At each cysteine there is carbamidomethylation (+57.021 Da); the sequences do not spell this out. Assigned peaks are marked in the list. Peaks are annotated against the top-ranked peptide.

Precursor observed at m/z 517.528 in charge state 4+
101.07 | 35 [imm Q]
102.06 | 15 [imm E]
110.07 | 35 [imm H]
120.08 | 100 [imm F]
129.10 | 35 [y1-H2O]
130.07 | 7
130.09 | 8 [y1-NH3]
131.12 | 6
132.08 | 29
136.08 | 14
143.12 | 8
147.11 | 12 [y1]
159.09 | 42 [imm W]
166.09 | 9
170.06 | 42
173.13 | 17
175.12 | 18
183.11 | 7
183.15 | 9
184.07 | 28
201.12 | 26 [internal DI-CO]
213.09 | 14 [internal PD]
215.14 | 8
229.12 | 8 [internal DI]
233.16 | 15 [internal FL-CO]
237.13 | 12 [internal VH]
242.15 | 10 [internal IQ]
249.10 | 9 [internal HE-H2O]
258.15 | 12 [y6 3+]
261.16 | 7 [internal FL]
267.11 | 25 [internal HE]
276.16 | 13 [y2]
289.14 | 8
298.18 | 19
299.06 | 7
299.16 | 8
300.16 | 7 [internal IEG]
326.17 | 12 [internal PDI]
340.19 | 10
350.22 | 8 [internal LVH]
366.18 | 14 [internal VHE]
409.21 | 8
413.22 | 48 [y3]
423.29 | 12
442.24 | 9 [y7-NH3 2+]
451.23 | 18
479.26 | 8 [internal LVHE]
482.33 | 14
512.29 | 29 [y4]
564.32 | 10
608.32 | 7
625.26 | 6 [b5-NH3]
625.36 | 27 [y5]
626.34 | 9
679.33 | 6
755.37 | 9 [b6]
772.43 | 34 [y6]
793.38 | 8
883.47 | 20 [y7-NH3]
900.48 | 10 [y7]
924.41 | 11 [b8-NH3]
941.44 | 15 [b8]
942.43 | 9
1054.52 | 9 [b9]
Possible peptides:
#1 WDKPDIEGLIQFLVHEK (0.99)
Modified residues: none | Formula: C97H147N23O27 | Monoisotopic mass: 2066.0837 Da | Share of listed intensity explained: 67% | Bond coverage: 10 of 16 | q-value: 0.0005 | Protein match: Flap endonuclease 1 (dnr-8, A7UW97) | Position in protein: 303-319 | Neutral mass: 2066.083 Da

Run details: Sample: Neurospora crassa. Sample details: strain: FGSC 2489; genotype: wild type; medium: Vogel's salts, pre-grown on 2% sucrose; treatment: glucomannodextrins; dose: 2 mM; time: 2 minute. The proteins were cleaved with trypsin. Instrument: Q Exactive.